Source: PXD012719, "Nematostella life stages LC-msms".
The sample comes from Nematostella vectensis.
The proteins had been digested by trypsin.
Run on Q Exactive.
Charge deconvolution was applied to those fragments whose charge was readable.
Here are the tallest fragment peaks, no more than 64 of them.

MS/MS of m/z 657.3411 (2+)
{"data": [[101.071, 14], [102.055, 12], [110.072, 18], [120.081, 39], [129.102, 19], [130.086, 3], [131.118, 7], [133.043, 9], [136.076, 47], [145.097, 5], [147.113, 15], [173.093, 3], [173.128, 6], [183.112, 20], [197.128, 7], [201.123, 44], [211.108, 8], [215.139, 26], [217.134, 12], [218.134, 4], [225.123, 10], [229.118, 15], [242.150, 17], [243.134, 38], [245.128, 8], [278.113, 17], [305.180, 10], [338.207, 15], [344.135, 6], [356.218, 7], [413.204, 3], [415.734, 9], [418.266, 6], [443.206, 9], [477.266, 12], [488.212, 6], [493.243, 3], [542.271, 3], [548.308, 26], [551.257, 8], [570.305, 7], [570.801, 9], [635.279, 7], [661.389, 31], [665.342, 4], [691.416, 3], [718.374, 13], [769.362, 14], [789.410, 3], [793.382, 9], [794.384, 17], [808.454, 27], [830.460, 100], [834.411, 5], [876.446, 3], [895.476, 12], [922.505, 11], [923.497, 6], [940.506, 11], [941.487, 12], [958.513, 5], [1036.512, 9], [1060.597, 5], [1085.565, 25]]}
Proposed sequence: EVYNFLATASAK
Probability: 0.99
Modifications: none
Chemical formula: C60H92N14O19
Error: +1.0 ppm
Explained intensity: 40%
Cleavages seen: 8 of 11
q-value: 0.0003
Source protein: aconitate hydratase (NEMVEDRAFT_v1g179073, A7RKR4)
Annotation: a1 (102.055); imm. F (120.081); y1-H2O (129.102); y1-NH3 (130.086); imm. Y (136.076); y1 (147.113); a2 (201.123); b2-H2O (211.108); b2 (229.118); y3 (305.180); y5 (477.266); b4-H2O (488.212); y6 (548.308); b5-H2O (635.279); y7 (661.389); y8 (808.454); y9 (922.505); y10 (1085.565)